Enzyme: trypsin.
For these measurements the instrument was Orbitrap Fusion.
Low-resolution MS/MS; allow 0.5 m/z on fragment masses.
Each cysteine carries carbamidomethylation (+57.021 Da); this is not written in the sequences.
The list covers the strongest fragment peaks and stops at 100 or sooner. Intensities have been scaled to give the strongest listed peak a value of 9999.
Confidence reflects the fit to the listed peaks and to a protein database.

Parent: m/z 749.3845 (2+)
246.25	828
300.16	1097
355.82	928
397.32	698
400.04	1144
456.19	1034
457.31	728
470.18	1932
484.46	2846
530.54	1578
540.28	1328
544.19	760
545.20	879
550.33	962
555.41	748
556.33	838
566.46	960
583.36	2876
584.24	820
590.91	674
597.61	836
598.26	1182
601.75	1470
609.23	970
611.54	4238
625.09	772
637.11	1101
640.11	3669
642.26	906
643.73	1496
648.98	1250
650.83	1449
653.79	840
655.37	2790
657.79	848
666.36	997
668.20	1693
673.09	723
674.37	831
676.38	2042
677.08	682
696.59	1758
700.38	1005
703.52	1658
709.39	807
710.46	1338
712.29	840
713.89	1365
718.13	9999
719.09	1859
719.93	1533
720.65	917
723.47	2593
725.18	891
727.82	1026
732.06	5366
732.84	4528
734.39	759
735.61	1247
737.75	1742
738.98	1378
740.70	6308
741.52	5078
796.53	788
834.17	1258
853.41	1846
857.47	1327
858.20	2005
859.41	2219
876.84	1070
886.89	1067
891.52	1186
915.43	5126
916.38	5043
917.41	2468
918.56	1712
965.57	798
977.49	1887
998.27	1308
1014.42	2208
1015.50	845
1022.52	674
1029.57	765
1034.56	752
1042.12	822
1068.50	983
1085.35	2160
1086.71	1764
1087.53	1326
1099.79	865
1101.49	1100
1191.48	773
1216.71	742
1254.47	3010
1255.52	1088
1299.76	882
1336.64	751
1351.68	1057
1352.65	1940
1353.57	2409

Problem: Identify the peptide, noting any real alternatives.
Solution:
  ALDIAVGNTVM[+15.9949]YSK 0.99

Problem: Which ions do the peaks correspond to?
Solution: 397.32 = y3, 544.19 = y4, 858.20 = y7, 915.43 = y8, 1014.42 = y9, 1085.35 = y10, 713.89 = y13^2, 300.16 = b3, 583.36 = b6, 640.11 = b7, 1101.49 = b11, 1351.68 = b13, 625.09 = y5-H2O, 590.91 = y11-H2O^2, 456.19 = a5, 555.41 = a6, 740.70 = parent-H2O^2, 584.24 = b6 isotope, 1015.50 = y9 isotope

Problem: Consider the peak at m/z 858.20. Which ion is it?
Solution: m/z 858.20 is identified as y7, representing the last 7 residues (NTVMYSK), charge 1+.

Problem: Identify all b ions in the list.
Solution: b3, b6, b7, b11 and b13.

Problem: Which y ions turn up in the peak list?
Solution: y3, y4, y7, y8, y9, y10 and y13.

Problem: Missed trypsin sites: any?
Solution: Missed sites: 0.